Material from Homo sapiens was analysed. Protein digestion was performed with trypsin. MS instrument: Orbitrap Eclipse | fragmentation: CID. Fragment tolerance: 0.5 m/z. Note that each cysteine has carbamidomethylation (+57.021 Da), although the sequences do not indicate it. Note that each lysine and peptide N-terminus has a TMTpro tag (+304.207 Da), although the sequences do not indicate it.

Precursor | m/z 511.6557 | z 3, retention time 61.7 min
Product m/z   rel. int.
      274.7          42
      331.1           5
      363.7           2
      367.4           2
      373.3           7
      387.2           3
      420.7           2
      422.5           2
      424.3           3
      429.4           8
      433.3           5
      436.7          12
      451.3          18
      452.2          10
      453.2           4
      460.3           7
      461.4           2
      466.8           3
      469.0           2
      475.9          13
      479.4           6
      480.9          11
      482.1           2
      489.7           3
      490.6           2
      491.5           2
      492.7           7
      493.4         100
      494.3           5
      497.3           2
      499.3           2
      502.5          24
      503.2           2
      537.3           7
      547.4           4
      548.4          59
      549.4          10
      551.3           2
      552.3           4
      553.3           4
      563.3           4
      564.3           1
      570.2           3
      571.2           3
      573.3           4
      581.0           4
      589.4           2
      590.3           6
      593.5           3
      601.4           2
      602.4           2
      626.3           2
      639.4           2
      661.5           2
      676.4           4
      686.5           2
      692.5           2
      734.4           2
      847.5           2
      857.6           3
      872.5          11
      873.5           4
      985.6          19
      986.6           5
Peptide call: EELPVIPK
Assignment confidence: very strong, 98%
Elemental formula: C59[13C]14H123N11[15N]4O19
Calculated mass: 1531.9471 Da
Precursor mass error: -1.2 ppm
Protein's organism: Homo sapiens
Observed mass: 1531.945 Da
Annotated peaks: y1 at 451.3, y2 at 548.4, y2++ at 274.7, y5 at 857.6, y5++ at 429.4, b2 at 563.3, b3 at 676.4, b5 at 872.5, b5++ at 436.7, b6 at 985.6, b6++ at 493.4, y1-H2O at 433.3, y2 13C at 549.4, b2 13C at 564.3, b5 13C at 873.5, b6 13C at 986.6